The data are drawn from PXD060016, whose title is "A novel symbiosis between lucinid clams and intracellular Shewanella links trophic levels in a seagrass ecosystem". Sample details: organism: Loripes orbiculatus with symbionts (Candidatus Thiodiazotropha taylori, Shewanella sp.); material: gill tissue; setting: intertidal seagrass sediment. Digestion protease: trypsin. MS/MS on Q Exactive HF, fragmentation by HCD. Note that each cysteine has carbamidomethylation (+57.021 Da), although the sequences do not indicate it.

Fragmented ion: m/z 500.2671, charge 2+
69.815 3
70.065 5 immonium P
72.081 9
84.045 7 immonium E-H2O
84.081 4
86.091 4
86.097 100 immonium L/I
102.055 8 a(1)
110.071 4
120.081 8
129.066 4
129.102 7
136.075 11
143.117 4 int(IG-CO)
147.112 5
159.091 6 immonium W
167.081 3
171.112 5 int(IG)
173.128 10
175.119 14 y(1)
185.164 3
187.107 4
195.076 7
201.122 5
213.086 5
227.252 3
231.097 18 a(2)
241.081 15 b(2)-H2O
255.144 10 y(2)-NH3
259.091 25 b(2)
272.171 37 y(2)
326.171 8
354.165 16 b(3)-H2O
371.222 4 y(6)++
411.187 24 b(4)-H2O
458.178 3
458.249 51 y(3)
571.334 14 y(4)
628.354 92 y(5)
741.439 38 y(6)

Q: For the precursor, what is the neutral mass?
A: A neutral mass of 998.520 Da follows from (m/z − 1.00728) × 2.

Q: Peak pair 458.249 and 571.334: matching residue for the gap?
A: A difference of 113.085 is observed; it matches leucine or isoleucine (L/I), residue mass 113.084.

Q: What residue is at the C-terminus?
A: R, that is, arginine.

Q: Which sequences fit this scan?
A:
1. EEIGLWPR, 99%

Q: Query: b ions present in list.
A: b2.

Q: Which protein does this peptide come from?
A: Molybdopterin-dependent oxidoreductase (JAZ07_09075, A0A9E4P588, Candidatus Thiodiazotropha), residues 470 to 477; number of other genes with the same peptide: 1.

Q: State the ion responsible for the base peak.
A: The signal at m/z 86.097 is annotated immonium L/I: the immonium ion of leucine or isoleucine.